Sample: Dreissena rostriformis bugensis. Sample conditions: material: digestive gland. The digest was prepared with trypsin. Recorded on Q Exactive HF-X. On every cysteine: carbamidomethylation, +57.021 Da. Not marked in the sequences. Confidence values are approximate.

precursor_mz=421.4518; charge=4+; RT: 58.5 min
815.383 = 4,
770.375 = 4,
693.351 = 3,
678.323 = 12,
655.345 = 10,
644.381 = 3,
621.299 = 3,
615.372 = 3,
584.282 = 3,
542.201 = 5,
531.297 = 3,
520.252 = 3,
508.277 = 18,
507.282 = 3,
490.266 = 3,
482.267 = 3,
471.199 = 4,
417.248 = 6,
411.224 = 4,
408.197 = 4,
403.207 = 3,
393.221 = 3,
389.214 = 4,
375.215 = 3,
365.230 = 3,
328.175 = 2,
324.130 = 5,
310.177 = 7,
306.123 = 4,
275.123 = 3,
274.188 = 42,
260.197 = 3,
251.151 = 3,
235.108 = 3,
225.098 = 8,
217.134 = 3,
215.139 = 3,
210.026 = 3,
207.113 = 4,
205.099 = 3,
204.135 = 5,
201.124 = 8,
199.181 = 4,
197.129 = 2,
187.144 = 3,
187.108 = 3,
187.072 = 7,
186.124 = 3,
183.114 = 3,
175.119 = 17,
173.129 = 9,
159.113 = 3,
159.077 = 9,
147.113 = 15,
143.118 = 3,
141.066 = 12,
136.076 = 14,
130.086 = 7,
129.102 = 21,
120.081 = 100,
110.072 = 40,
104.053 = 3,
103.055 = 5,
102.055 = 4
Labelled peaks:
mz,ion
175.12,y1+ +R
274.19,y2+ +V
389.21,y3+ +D
520.25,y4+ +M
621.30,y5+ +T
678.32,y6+ +G
815.38,y7+ +H
408.20,y7++
205.10,b2+ +FG
471.20,b4+ +EH
141.07,GT-H2O internal
159.08,GT internal
187.07,GE internal
251.15,LH internal
275.12,HH internal
306.12,GEH-H2O internal
324.13,GEH internal
102.06,immonium E
104.05,immonium M
110.07,immonium H
120.08,immonium F
Putative IDs: {"FGEHFLHHGTMDVR": "99%"}
Elemental formula: C75H107N23O20S
Precursor error: -0.1 ppm
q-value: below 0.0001
Stretches of unproven order: F1-G2, E3-H4, F5-H7